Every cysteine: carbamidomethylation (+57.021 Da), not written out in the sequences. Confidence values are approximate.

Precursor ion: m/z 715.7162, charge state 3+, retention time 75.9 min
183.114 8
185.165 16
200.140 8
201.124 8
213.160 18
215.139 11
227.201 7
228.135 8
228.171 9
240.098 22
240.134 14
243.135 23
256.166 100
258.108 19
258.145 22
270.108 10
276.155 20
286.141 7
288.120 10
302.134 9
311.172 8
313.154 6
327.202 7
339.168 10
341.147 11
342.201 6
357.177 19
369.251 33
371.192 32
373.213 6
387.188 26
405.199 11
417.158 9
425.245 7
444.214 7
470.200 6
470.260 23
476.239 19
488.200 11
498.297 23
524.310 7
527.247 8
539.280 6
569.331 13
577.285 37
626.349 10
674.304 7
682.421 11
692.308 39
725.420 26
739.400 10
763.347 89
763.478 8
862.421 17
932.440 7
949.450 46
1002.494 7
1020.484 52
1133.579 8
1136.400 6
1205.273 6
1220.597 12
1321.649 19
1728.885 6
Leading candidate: [Carbamyl]-LVLEQVVTSIASVADTAEEK (very likely)
Formula: C92H157N23O35 | Explained intensity: 83% | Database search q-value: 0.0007 | Stretches of unproven order: L1-V2, E19-K20
What each peak is: 183.11: internal VT-H2O, 185.17: internal VL-CO, 200.14: internal QV-CO, 201.12: internal VT, 213.16: internal VL, 215.14: internal LE-CO, 228.14: internal QV, 228.17: a(2), 240.10: internal EQ-H2O, 243.14: internal LE, 256.17: b(2), 258.11: internal EQ, 258.15: y(2)-H2O, 270.11: internal ADT-H2O, 276.16: y(2), 286.14: internal VAD, 288.12: internal ADT, 302.13: internal TAE, 327.20: internal QVV, 339.17: internal EQV-H2O, 342.20: internal VLE, 357.18: internal EQV, 369.25: b(3), 371.19: internal LEQ, 387.19: y(3)-H2O, 405.20: y(3), 470.26: internal VLEQ, 476.24: y(4), 498.30: b(4), 577.29: y(5), 626.35: b(5), 674.30: y(6)-H2O, 692.31: y(6), 725.42: b(6), 763.35: y(7), 862.42: y(8), 949.45: y(9), 1020.48: y(10), 1133.58: y(11), 1220.60: y(12), 1321.65: y(13)

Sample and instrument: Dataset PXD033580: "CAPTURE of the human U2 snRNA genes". The sample comes from Homo sapiens. Recorded for this sample: strain: HEK293 stably expressing dCas9BAP and BirA; material: crosslinked chromatin; treatment: no guide (dCas9 alone); extract: streptavidin pull-down of biotinylated dCas9 (CAPTURE). Peptides were generated by digestion with trypsin. Fragmentation: HCD; instrument: Q Exactive.